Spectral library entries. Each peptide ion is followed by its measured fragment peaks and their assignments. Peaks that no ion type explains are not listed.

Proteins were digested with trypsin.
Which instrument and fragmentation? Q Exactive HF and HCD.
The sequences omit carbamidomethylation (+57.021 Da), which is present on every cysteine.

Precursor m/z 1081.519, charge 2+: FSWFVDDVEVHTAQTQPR
159.092  999 (immonium W)
175.120  55 (y1)
207.113  40 (a2)
217.098  27 (b2-H2O)
219.149  62 (FV-CO internal)
235.108  68 (b2)
246.124  36 (SW-CO internal)
247.145  73 (FV internal)
255.146  76 (y2-NH3)
256.108  52 (SW-H2O internal)
272.172  247 (y2)
274.119  166 (SW internal)
306.161  158 (WF-CO internal)
330.129  68 (VDD internal)
334.154  139 (WF internal)
344.145  30 (DVE internal)
362.171  43 (FVD internal)
393.192  29 (a3)
400.231  86 (y3)
403.177  633 (b3-H2O)
421.188  422 (b3)
429.196  22 (VDDV internal)
433.226  34 (WFV internal)
459.174  49 (DDVE internal)
477.199  100 (FVDD internal)
501.279  132 (y4)
519.280  27 (y9(2+))
520.256  73 (SWFV internal)
540.263  155 (a4)
550.246  100 (b4-H2O)
568.257  124 (b4)
629.338  178 (y5)
633.334  39 (y11(2+))
639.329  51 (a5)
649.313  59 (b5-H2O)
667.322  67 (b5)
690.850  43 (y12(2+))
700.375  307 (y6)
748.363  65 (y13(2+))
764.342  23 (b6-H2O)
782.358  27 (b6)
783.412  24 (y7-H2O)
788.892  25 (y14-H2O(2+))
797.896  75 (y14(2+))
801.423  521 (y7)
871.432  86 (y15(2+))
897.378  46 (b7)
920.470  75 (y8-H2O)
938.482  906 (y8)
955.961  35 (y16-NH3(2+))
964.471  61 (y16(2+))
978.430  37 (b8-H2O)
1020.533  24 (y9-NH3)
1037.550  437 (y9)
1072.518  48 (p-H2O(2+))
1125.495  22 (b9)
1148.583  53 (y10-H2O)
1166.594  517 (y10)
1265.663  232 (y11)
1361.622  25 (b11)
1380.691  206 (y12)
1477.700  30 (y13-H2O)
1478.706  42 (y13-H2O isotope)
1495.717  433 (y13)
1594.787  224 (y14)
1741.852  74 (y15)
Conf.: very high

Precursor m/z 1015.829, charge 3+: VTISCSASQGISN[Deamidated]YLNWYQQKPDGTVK
215.140  82 (TI internal)
216.099  63 (SQ internal)
220.076  45 (SC-CO internal)
246.182  78 (y2)
248.071  180 (SC internal)
284.161  76 (TIS-H2O internal)
296.198  375 (b3-H2O)
301.097  72 (CSA-H2O internal)
302.172  82 (TIS internal)
314.207  42 (b3)
317.092  81 (SCS-H2O internal)
319.108  67 (CSA internal)
335.103  48 (SCS internal)
341.182  48 (KPD internal)
344.156  35 (ASQG internal)
383.230  104 (b4-H2O)
386.246  72 (y4-H2O)
401.241  147 (b4)
404.251  418 (y4)
406.140  82 (SCSA internal)
420.191  41 (YQQ internal)
543.264  43 (b5-H2O)
582.316  58 (y10(2+))
598.321  122 (y6-H2O)
616.332  999 (y6)
675.358  52 (y11(2+))
701.326  60 (b7-H2O)
726.414  43 (y7-H2O)
732.370  95 (y12(2+))
744.427  284 (y7)
788.915  68 (y13(2+))
854.477  56 (y8-H2O)
855.465  95 (y8-NH3)
870.445  86 (y14(2+))
870.944  101 (y14(2+) isotope)
872.489  137 (y8)
927.959  90 (y15(2+))
962.963  46 (y16-NH3(2+))
971.477  218 (y16(2+))
982.539  54 (y9-H2O)
983.523  154 (y9-NH3)
991.452  42 (b10)
1000.545  193 (y9)
1028.020  50 (y17(2+))
1048.019  47 (y18-NH3(2+))
1056.530  240 (y18(2+))
1111.548  68 (y19-H2O(2+))
1112.046  126 (y19-NH3(2+))
1120.565  56 (y19(2+))
1146.591  44 (y10-NH3)
1155.568  60 (y20-NH3(2+))
1163.605  407 (y10)
1164.071  211 (y20(2+))
1191.086  35 (y21-NH3(2+))
1199.593  90 (y21(2+))
1234.603  40 (y22-NH3(2+))
1243.115  122 (y22(2+))
1323.130  60 (y23(2+))
1349.688  186 (y11)
1358.143  48 (y24-NH3(2+))
1366.643  112 (y24(2+))
1446.714  59 (y12-NH3)
1463.732  241 (y12)
1576.820  113 (y13)
1739.886  74 (y14)
1854.905  40 (y15)
1941.956  97 (y16)
Conf.: very high

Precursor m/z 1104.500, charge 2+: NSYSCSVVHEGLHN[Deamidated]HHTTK
174.088  74 (a2)
202.083  170 (b2)
239.114  160 (HT internal)
248.161  91 (y2)
275.125  296 (HH internal)
340.162  56 (HTT internal)
347.137  105 (b3-H2O)
349.208  222 (y3)
365.145  206 (b3)
434.170  87 (b4-H2O)
452.177  134 (b4)
468.258  231 (y4-H2O)
477.221  57 (HHTT internal)
486.268  403 (y4)
594.201  62 (b5-H2O)
605.316  238 (y5-H2O)
612.211  57 (b5)
623.327  999 (y5)
720.340  154 (y6-H2O)
738.354  394 (y6)
780.302  82 (b7-H2O)
798.308  66 (b7)
857.400  80 (y7-H2O)
875.413  230 (y7)
897.388  82 (b8)
921.887  98 (b16-NH3(2+))
930.400  87 (b16(2+))
971.915  64 (b17-H2O(2+))
972.424  89 (b17-NH3(2+))
980.929  52 (b17(2+))
988.488  67 (y8)
1003.956  66 (y17(2+))
1004.458  112 (y17(2+) isotope)
1006.444  77 (a9)
1022.435  60 (b18-H2O(2+))
1027.505  148 (y9-H2O)
1031.452  67 (b18(2+))
1034.437  187 (b9)
1038.478  63 (y18-H2O(2+))
1045.525  228 (y9)
1047.488  83 (y18(2+))
1095.494  516 (p-H2O(2+))
1146.454  62 (b10-NH3)
1156.545  77 (y10-H2O)
1163.483  219 (b10)
1174.570  162 (y10)
1220.506  132 (b11)
1293.608  170 (y11-H2O)
1311.625  388 (y11)
1333.584  120 (b12)
1392.694  73 (y12-H2O)
1393.677  78 (y12-NH3)
1410.669  205 (y12)
1442.654  92 (a13)
1470.663  183 (b13)
1568.664  66 (b14-NH3)
1585.671  332 (b14)
1596.785  66 (y14)
1722.747  122 (b15)
Conf.: high